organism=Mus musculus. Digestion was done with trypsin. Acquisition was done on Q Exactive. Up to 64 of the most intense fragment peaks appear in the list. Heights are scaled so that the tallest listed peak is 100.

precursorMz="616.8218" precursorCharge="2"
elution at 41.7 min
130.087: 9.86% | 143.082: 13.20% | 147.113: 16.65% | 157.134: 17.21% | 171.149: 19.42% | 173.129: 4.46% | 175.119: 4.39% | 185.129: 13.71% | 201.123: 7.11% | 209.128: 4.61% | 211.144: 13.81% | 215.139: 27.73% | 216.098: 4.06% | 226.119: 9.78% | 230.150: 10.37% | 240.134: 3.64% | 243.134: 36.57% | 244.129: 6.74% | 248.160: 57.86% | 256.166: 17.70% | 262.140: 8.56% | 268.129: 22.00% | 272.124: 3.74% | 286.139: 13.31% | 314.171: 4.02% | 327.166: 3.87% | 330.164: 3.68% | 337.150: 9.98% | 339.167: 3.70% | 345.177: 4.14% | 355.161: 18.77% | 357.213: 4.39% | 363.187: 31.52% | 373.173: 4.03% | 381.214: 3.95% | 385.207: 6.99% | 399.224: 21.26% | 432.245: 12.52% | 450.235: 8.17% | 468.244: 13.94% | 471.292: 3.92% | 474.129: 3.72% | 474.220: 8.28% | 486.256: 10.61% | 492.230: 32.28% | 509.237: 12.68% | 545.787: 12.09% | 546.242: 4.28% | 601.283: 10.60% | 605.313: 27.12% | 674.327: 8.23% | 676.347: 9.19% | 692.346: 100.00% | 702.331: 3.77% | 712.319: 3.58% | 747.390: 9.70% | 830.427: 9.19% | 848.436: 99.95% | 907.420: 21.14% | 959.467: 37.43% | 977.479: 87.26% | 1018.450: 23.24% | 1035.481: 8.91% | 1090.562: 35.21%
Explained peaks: {"147.113": "y1 +K", "248.160": "y2 +T", "363.187": "y3 +D", "492.230": "y4 +E", "605.313": "y5 +L", "692.346": "y6 +S", "848.436": "y7 +K(+27.99)", "977.479": "y8 +E", "1090.562": "y9 +L", "545.787": "y9^2+", "143.082": "b2 +AA", "256.166": "b3 +L", "385.207": "b4 +E", "130.087": "y1-17", "230.150": "y2-18", "345.177": "y3-18", "474.220": "y4-18", "830.427": "y7-18", "959.467": "y8-18", "357.213": "a4", "157.134": "int AL-28", "173.129": "int SL-28", "185.129": "int AL", "201.123": "int SL", "215.139": "int LE-28", "226.119": "int K(+27.99)S-18", "243.134": "int LE", "244.129": "int K(+27.99)S", "268.129": "int EK(+27.99)-18", "286.139": "int EK(+27.99)", "314.171": "int ALE", "330.164": "int SLE", "355.161": "int EK(+27.99)S-18", "373.173": "int EK(+27.99)S", "381.214": "int LEK(+27.99)-18", "399.224": "int LEK(+27.99)", "486.256": "int LEK(+27.99)S"}
Best hit: AALEK(+27.99)SLEDTK - probable
Modifications: formylation on K5
Source protein: Keratin, type I cytoskeletal 9 (KRT9, P35527)
Location: 392-402
Species: Homo sapiens
Measured neutral mass: 1231.629 Da
Order not shown by the fragments: none